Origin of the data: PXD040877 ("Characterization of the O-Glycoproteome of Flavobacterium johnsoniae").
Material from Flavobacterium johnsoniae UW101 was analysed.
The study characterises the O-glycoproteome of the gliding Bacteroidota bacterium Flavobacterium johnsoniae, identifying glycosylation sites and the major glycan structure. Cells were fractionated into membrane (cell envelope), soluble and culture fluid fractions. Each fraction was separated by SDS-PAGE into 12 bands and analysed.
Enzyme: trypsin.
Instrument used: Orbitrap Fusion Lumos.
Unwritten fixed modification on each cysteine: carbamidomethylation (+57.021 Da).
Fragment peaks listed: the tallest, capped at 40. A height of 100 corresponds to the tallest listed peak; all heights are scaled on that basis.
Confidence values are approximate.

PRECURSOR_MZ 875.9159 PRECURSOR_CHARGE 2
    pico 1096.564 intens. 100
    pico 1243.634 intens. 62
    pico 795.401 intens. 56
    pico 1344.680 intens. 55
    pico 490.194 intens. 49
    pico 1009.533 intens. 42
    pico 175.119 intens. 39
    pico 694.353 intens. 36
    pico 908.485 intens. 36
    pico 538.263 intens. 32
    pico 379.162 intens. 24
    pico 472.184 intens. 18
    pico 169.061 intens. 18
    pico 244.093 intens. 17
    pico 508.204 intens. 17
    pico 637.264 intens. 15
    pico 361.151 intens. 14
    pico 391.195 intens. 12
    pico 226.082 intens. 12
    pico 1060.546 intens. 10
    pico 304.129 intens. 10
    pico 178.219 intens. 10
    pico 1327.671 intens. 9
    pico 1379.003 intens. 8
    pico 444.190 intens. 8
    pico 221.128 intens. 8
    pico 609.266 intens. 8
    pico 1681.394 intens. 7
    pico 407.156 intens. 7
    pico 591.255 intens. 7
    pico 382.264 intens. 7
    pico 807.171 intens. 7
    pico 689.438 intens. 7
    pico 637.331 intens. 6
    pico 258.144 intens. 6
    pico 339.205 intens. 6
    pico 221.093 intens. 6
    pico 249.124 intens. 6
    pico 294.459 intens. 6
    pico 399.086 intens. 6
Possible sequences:
#1 [Acetyl]-SGGYTFSTLTGVFTDR - 0.90
Modifications: acetylation on the N-terminus
Explained intensity: 82%
Cleavages seen: 12 of 15
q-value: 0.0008
Protein match: T9SS type A sorting domain-containing protein (Fjoh_3108, A5FF99)
Neutral mass: 1749.817 Da
Ions assigned: 169.061 b2-H2O, 175.119 y1, 221.093 int(GY), 221.128 int(TF-CO), 226.082 b3-H2O, 244.093 b3, 249.124 int(TF), 258.144 int(TGV), 379.162 a4, 391.195 y3, 407.156 b4, 490.194 b5-H2O, 508.204 b5, 538.263 y4, 637.264 b6-H2O, 637.331 y5, 694.353 y6, 795.401 y7, 908.485 y8, 1009.533 y9, 1096.564 y10, 1243.634 y11, 1344.680 y12